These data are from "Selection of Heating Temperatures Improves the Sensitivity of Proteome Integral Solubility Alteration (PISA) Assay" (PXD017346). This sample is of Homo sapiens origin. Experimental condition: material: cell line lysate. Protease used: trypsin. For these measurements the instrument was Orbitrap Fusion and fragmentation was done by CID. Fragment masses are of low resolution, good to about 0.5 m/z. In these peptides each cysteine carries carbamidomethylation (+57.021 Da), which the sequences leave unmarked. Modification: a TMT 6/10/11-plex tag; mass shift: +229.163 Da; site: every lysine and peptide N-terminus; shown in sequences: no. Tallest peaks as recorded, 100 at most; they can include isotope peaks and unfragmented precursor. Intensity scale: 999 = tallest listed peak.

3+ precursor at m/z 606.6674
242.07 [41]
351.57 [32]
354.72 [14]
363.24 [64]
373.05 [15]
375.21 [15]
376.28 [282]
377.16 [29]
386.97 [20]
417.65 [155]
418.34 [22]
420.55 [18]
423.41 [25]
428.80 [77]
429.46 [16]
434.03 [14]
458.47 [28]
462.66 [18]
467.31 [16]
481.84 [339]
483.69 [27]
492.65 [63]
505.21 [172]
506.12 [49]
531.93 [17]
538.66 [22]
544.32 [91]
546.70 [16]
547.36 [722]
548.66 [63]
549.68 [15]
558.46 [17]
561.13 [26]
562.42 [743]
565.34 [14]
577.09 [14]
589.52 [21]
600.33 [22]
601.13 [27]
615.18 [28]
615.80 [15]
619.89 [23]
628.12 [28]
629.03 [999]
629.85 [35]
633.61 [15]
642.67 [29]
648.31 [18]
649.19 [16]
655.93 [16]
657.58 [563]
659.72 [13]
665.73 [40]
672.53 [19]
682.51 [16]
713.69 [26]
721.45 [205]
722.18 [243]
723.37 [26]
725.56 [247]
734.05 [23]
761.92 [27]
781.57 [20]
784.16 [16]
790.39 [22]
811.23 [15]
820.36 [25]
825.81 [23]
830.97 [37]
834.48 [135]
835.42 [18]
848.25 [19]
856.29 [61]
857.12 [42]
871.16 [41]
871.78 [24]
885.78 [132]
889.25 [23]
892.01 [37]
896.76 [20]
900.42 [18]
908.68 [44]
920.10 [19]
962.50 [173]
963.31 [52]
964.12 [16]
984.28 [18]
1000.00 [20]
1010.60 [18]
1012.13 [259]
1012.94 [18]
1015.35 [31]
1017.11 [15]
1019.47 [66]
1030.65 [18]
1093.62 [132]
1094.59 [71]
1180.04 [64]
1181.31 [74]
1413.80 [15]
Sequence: YNTILQMYGEK [firm]
Mods: only the fixed ones
Elemental formula: C77[13C]8H134N16[15N]2O23S
Calculated mass: 1816.9799 Da
From protein: TATA element modulatory factor (TMF1, P82094)
Residues: 1052-1062
Taxon: Homo sapiens
Measured neutral mass: 1816.980 Da
What each peak is: 376.28 is y1 | 505.21 is y2 | 562.42 is y3 | 725.56 is y4 | 363.24 is y4 2+ | 428.80 is y5 2+ | 721.45 is b4 | 834.48 is b5 | 417.65 is b5 2+ | 962.50 is b6 | 481.84 is b6 2+ | 1093.62 is b7 | 547.36 is b7 2+ | 629.03 is b8 2+ | 657.58 is b9 2+ | 722.18 is b10 2+ | 544.32 is y3-H2O | 619.89 is b8-H2O 2+ | 377.16 is y1 isotope | 506.12 is y2 isotope | 835.42 is b5 isotope | 963.31 is b6 isotope | 1094.59 is b7 isotope